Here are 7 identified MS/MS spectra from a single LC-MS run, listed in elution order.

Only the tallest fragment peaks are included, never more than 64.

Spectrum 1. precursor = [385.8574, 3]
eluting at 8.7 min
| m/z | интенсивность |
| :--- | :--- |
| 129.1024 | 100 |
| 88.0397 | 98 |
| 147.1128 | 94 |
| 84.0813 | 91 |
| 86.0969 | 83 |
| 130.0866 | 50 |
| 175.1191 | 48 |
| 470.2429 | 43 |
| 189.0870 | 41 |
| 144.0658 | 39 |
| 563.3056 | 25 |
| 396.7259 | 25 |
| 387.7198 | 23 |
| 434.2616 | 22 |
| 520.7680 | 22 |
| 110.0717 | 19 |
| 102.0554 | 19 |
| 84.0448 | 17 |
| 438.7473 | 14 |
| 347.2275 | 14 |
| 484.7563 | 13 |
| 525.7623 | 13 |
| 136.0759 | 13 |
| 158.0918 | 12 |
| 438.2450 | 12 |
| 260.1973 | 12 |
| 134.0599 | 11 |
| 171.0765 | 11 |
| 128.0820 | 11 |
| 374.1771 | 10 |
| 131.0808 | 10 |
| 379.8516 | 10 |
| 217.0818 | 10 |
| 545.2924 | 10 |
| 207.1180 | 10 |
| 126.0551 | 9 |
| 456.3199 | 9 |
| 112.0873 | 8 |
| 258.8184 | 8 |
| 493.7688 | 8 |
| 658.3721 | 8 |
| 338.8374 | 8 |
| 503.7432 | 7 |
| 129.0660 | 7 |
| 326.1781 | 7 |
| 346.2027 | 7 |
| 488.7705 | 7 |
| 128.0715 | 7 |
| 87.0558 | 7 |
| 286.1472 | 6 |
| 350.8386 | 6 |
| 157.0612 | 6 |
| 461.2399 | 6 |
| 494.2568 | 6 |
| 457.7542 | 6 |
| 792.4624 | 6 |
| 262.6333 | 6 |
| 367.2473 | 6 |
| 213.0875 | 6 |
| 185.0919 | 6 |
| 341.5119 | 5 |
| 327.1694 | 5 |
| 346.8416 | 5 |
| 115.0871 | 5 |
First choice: DTM[+15.9949]TKESSIK, probability 99%
Precursor mass error: +1.3 ppm; Explained intensity: 67%; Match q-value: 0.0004; Order not shown by the fragments: none
Explained peaks: Imm-E-H2O = 84.0448 | Imm-K-NH3 = 84.0813 | Imm-L/I = 86.0969 | a(1) = 88.0397 | Imm-E = 102.0554 | y(1)-H2O = 129.1024 | y(1)-NH3 = 130.0866 | y(1) = 147.1128 | a(2) = 189.0870 | b(2) = 217.0818 | y(2) = 260.1973 | y(6)++ = 346.2027 | y(3) = 347.2275 | p-H2O+++ = 379.8516 | y(7)-H2O++ = 387.7198 | y(7)++ = 396.7259 | y(4) = 434.2616 | y(8)-CH4SO++ = 438.2450 | y(8)-H2O++ = 461.2399 | y(8)++ = 470.2429 | y(9)-CH4SO++ = 488.7705 | y(9)++ = 520.7680 | y(5)-H2O = 545.2924 | y(5) = 563.3056

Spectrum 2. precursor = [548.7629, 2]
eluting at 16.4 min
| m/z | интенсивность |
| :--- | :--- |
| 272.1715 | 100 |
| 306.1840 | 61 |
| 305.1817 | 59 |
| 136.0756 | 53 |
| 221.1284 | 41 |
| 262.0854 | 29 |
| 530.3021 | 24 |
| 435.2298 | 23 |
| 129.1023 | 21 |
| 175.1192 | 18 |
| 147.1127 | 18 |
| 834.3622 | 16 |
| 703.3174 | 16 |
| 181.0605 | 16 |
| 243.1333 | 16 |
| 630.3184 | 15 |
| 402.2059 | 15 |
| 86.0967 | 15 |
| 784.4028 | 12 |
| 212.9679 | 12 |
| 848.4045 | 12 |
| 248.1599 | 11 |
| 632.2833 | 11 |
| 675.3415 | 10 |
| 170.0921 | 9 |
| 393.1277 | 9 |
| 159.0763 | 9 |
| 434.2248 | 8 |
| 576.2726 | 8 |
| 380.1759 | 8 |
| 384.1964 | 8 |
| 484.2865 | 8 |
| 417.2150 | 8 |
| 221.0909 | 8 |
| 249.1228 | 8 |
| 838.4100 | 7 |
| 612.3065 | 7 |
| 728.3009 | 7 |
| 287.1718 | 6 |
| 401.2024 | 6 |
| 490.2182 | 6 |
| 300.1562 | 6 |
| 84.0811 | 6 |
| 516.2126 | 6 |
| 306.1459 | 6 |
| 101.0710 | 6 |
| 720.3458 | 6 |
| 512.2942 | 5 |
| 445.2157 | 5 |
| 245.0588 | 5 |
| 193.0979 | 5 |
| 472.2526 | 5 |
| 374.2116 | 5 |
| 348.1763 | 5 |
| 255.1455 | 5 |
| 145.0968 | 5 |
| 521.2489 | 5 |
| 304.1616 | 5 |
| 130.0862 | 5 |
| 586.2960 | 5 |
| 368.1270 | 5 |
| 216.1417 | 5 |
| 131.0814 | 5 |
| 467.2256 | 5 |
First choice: TFGAAQAQM[+15.9949]R, probability 90%
Precursor mass error: -1.7 ppm; Explained intensity: 17%; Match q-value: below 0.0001; Order not shown by the fragments: T1-F2, A5-Q6, A7-M9
Explained peaks: Imm-Q = 101.0710 | y(1) = 175.1192 | a(2) = 221.1284 | b(2) = 249.1228 | b(3) = 306.1459 | y(4) = 521.2489 | b(6) = 576.2726 | y(5)-NH3 = 632.2833 | y(6)-NH3 = 703.3174 | y(6) = 720.3458 | y(8)-CH4SO = 784.4028 | y(8) = 848.4045

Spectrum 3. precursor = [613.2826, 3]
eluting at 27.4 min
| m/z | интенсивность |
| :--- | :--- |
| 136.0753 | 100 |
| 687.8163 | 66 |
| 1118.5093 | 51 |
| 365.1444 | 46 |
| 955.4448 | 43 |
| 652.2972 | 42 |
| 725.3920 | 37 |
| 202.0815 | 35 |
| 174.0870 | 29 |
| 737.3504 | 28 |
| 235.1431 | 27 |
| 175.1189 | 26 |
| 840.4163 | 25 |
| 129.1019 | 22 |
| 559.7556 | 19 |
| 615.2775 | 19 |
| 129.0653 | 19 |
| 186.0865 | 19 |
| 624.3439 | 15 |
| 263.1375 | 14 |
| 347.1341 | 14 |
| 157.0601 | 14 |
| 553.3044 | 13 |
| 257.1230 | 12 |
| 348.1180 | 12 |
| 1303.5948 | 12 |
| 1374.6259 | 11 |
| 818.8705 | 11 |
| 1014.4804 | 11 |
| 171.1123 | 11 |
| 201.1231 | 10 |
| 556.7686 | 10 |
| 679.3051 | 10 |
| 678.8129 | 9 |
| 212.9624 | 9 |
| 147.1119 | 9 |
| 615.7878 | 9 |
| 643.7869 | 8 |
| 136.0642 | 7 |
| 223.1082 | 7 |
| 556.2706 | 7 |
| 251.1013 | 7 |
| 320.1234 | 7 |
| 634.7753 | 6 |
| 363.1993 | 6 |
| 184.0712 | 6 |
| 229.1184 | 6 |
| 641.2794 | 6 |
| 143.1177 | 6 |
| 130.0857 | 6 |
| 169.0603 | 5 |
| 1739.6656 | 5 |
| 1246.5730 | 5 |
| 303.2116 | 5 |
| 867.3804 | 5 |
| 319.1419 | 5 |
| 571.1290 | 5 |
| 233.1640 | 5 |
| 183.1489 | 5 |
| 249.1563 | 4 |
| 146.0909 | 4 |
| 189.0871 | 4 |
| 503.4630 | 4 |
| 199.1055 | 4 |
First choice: NSYVAGQYDDTASYKR, probability 99%
Precursor mass error: -1.0 ppm; Explained intensity: 80%; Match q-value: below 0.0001; Order not shown by the fragments: N1-S2, S13-Y14
Explained peaks: internal AG = 129.0653 | Imm-Y = 136.0753 | internal VA-CO = 143.1177 | internal VA = 171.1123 | a(2) = 174.0870 | y(1) = 175.1189 | b(2)-H2O = 184.0712 | internal GQ = 186.0865 | b(2) = 202.0815 | internal SY-CO = 223.1082 | internal YV-CO = 235.1431 | internal SY = 251.1013 | internal AGQ = 257.1230 | internal YV = 263.1375 | y(2) = 303.2116 | b(3)-H2O = 347.1341 | b(3)-NH3 = 348.1180 | y(6)++ = 363.1993 | b(3) = 365.1444 | y(4) = 553.3044 | y(9)++ = 559.7556 | y(10)-NH3++ = 615.2775 | y(5) = 624.3439 | y(11)-NH3++ = 643.7869 | y(11)++ = 652.2972 | y(12)-H2O++ = 678.8129 | y(12)-NH3++ = 679.3051 | y(12)++ = 687.8163 | y(6) = 725.3920 | y(13)++ = 737.3504 | y(7) = 840.4163 | y(8) = 955.4448 | y(9) = 1118.5093 | y(10) = 1246.5730 | y(11) = 1303.5948 | y(12) = 1374.6259

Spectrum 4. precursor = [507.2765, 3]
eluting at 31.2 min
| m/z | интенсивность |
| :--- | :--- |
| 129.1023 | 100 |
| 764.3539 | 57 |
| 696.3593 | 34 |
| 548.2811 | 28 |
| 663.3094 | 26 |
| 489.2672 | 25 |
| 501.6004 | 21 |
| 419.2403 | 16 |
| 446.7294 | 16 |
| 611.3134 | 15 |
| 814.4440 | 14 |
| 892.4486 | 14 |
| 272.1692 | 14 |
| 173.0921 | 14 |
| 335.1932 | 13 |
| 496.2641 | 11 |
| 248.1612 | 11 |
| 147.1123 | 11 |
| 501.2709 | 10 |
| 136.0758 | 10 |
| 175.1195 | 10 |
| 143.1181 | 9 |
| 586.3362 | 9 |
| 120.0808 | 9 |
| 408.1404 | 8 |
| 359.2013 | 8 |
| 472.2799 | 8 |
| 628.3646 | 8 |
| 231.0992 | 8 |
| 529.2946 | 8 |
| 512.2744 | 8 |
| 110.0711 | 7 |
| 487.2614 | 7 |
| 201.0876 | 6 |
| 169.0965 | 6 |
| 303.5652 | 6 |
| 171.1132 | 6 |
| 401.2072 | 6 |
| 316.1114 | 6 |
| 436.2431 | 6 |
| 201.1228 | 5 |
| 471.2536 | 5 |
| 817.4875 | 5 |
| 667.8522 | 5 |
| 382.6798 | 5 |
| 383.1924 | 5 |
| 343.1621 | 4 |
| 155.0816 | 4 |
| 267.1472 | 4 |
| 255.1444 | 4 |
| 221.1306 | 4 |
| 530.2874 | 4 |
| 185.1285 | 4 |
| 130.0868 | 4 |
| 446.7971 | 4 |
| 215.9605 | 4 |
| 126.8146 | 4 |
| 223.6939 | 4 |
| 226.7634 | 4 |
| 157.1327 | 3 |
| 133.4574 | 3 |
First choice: KGLTEVKTDEFPR, probability 99%
Precursor mass error: +2.3 ppm; Explained intensity: 51%; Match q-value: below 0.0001; Order not shown by the fragments: T4-E5
Explained peaks: Imm-F = 120.0808 | internal GL-CO = 143.1181 | b(2)-NH3 = 169.0965 | internal GL = 171.1132 | y(1) = 175.1195 | internal TE = 231.0992 | y(2)-NH3 = 255.1444 | y(2) = 272.1692 | y(6)++ = 382.6798 | y(3) = 419.2403 | y(7)++ = 446.7294 | y(8)-H2O++ = 487.2614 | y(8)++ = 496.2641 | p-H2O+++ = 501.2709 | p-NH3+++ = 501.6004 | b(5)-NH3 = 512.2744 | b(5) = 529.2946 | y(4) = 548.2811 | y(10)++ = 611.3134 | b(6) = 628.3646 | y(5) = 663.3094 | y(11)++ = 667.8522 | y(12)++ = 696.3593 | y(6) = 764.3539 | y(7) = 892.4486

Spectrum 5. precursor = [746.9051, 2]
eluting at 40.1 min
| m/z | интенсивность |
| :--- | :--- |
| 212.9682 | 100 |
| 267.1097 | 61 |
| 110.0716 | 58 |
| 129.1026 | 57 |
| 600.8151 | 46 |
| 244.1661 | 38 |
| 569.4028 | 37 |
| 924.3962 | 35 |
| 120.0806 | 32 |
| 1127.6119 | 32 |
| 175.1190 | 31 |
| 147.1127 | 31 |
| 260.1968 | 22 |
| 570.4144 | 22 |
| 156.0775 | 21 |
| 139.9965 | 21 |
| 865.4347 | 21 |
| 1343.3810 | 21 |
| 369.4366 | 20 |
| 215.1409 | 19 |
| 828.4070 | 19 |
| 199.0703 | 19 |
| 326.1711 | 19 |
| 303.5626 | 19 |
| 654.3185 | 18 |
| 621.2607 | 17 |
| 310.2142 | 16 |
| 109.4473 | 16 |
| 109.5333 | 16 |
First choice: HEVASVEGDPVILK, probability 90%
Precursor mass error: +1.6 ppm; Explained intensity: 40%; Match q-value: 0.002; Order not shown by the fragments: H1-E2, A4-D9, P10-I12
Explained peaks: Imm-H = 110.0716 | y(1)-H2O = 129.1026 | y(1) = 147.1127 | y(2) = 260.1968 | b(2) = 267.1097 | internal PVI = 310.2142 | y(5) = 569.4028 | b(9) = 924.3962 | y(11) = 1127.6119

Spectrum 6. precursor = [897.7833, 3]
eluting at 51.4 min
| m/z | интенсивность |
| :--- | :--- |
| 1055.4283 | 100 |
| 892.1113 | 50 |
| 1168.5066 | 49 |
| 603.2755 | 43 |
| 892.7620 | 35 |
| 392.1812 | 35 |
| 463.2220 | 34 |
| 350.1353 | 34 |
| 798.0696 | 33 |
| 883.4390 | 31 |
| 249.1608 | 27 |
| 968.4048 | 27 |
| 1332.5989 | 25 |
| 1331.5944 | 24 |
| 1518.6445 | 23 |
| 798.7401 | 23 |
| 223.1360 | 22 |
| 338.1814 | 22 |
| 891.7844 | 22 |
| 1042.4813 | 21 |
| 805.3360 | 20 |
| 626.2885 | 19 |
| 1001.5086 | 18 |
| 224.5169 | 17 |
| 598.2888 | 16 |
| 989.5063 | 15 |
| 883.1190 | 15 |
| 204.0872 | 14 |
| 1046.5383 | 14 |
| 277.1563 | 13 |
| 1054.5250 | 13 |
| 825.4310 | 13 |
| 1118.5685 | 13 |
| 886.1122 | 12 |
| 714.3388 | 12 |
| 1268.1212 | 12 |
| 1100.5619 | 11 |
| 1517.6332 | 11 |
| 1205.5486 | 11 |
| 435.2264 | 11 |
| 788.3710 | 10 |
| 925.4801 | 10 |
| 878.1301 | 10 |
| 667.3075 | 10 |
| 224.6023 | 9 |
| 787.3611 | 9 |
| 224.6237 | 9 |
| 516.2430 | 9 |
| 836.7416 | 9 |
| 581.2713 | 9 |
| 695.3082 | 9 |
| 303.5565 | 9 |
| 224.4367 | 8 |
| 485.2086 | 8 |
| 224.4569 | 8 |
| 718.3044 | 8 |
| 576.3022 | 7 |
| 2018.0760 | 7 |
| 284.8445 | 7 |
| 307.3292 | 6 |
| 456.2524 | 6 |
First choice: ALDREEQAEYQLQVTLETENRR, probability 90%
Precursor mass error: +0.8 ppm; Explained intensity: 29%; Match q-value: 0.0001; Order not shown by the fragments: A1-D3, A8-E9, L12-E17, T18-E19, N20-R22
Explained peaks: y(3)++ = 223.1360 | y(5)++ = 338.1814 | b(4) = 456.2524 | b(10)++ = 603.2755 | b(11)++ = 667.3075 | b(6) = 714.3388 | y(6)-NH3 = 787.3611 | y(19)+++ = 798.0696 | y(13)++ = 825.4310 | p-H2O+++ = 891.7844 | p-NH3+++ = 892.1113 | y(15)++ = 925.4801 | y(16)++ = 989.5063 | y(8)-NH3 = 1001.5086 | b(9) = 1042.4813 | y(9)-NH3 = 1100.5619 | b(10) = 1205.5486

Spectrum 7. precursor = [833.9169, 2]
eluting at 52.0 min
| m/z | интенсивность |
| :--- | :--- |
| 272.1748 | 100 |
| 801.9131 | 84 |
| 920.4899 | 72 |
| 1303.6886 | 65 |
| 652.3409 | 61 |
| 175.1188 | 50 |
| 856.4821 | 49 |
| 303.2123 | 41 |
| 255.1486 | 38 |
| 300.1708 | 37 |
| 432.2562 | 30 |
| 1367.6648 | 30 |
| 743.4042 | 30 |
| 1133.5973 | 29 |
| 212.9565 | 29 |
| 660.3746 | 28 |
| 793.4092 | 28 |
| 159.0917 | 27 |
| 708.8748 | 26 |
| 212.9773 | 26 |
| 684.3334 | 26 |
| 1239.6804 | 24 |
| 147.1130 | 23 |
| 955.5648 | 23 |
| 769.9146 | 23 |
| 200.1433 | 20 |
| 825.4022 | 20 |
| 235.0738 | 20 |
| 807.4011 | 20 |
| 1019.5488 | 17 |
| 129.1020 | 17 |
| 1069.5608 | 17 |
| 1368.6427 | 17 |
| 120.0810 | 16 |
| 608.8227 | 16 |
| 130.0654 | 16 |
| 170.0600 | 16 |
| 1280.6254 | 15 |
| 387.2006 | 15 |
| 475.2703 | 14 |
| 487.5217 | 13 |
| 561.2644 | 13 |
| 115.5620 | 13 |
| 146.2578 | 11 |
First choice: WLSM[+15.9949]NVLM[+15.9949]LDEKR, probability 99%
Precursor mass error: -1.6 ppm; Explained intensity: 61%; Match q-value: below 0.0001; Order not shown by the fragments: W1-L2, L9-D10
Explained peaks: Imm-W = 159.0917 | y(1) = 175.1188 | internal SM[+15.9949] = 235.0738 | a(2) = 272.1748 | b(2) = 300.1708 | y(2) = 303.2123 | b(3) = 387.2006 | y(3) = 432.2562 | y(11)-CH4SO++ = 652.3409 | y(5) = 660.3746 | y(11)++ = 684.3334 | y(6)-CH4SO = 743.4042 | p-CH4SO++ = 801.9131 | y(6) = 807.4011 | p-NH3++ = 825.4022 | y(7)-CH4SO = 856.4821 | y(7) = 920.4899 | y(8) = 1019.5488 | y(9) = 1133.5973 | y(10) = 1280.6254 | y(11) = 1367.6648

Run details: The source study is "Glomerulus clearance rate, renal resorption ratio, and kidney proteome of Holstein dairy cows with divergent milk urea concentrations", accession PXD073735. The sample originates from Bos taurus. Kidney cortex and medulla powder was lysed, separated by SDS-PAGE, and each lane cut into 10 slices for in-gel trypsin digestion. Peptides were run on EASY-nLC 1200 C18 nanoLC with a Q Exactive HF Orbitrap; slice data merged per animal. The sample: strain: German Holstein; material: kidney cortex and medulla; medium: total mixed ration, 15% crude protein. Digest: trypsin. Acquisition was done on Q Exactive HF.